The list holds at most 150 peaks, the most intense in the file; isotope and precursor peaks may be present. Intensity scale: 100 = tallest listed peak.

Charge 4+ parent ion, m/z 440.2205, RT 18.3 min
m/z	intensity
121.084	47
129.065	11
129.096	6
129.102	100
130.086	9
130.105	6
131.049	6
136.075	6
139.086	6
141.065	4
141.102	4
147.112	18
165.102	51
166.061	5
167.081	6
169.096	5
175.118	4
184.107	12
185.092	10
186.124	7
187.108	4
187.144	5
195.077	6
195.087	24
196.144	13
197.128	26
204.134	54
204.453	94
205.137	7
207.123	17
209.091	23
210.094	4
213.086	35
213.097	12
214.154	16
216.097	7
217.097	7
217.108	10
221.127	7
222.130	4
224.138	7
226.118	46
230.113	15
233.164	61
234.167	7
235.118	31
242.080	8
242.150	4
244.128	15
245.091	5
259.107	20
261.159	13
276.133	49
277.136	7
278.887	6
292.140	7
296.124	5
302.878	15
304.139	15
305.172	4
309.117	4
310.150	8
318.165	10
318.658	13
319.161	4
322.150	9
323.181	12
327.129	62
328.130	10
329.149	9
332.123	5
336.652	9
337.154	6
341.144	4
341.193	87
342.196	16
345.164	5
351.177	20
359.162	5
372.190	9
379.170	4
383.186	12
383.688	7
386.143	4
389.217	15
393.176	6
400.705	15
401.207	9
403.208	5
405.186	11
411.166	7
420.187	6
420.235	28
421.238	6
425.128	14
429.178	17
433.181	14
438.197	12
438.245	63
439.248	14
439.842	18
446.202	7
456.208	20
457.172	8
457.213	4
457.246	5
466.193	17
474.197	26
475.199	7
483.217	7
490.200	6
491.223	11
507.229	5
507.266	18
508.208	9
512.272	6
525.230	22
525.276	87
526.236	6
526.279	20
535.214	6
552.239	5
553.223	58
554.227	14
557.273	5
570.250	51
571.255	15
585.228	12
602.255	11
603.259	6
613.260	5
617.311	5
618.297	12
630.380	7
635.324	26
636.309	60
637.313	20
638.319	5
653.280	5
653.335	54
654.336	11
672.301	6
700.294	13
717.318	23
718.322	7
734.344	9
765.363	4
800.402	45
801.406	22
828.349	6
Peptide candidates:
- DKPDNFQLFQSPHGK (confidence 0.99)
Elemental formula: C79H116N22O24
Explained intensity: 54%
Bonds covered: 12 of 14
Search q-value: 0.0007
Protein: Serotransferrin (TF, Q29443)
Protein positions: 300-314
Observed mass: 1756.853 Da
Order not shown by the fragments: D1-K2, P3-D4
Fragment matches: 129.10 (y1-H2O); 130.09 (y1-NH3); 130.11 (y1-H2O isotope); 147.11 (y1); 186.12 (y2-H2O); 187.11 (y2-NH3); 204.13 (y2); 205.14 (y2 isotope); 226.12 (b2-H2O); 244.13 (b2); 292.14 (int PHG); 304.14 (int SPH-H2O); 318.17 (y6-H2O++); 318.66 (y6-NH3++); 319.16 (y6-NH3++ isotope); 322.15 (int SPH); 323.18 (y3-H2O); 327.13 (int PDN); 328.13 (int PDN isotope); 341.19 (y3); 342.20 (y3 isotope); 359.16 (b6++); 379.17 (int SPHG); 389.22 (int FQL); 400.71 (y7++); 401.21 (y7++ isotope); 420.24 (y4-H2O); 421.24 (y4-H2O isotope); 438.20 (b4-H2O); 438.25 (y4); 439.25 (y4 isotope); 456.21 (b4); 457.21 (b4 isotope); 457.25 (y8++); 474.20 (int PDNF); 475.20 (int PDNF isotope); 507.27 (y5-H2O); 512.27 (y9-H2O++); 525.28 (y5); 526.28 (y5 isotope); 552.24 (b5-H2O); 553.22 (b5-NH3); 554.23 (b5-NH3 isotope); 570.25 (b5); 571.26 (b5 isotope); 602.26 (int PDNFQ); 603.26 (int PDNFQ isotope); 635.32 (y6-H2O); 636.31 (y6-NH3); 637.31 (y6-NH3 isotope); 638.32 (y6-NH3 2nd isotope); 653.34 (y6); 654.34 (y6 isotope); 700.29 (b6-NH3); 717.32 (b6); 718.32 (b6 isotope); 800.40 (y7); 801.41 (y7 isotope); 828.35 (b7-NH3)

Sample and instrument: The sample was prepared from Mus musculus. Conditions of this sample: genotype: wild type; treatment: IgG control pull-down. The digest was prepared with trypsin. The mass spectrometer used was Q Exactive, with HCD as the fragmentation method.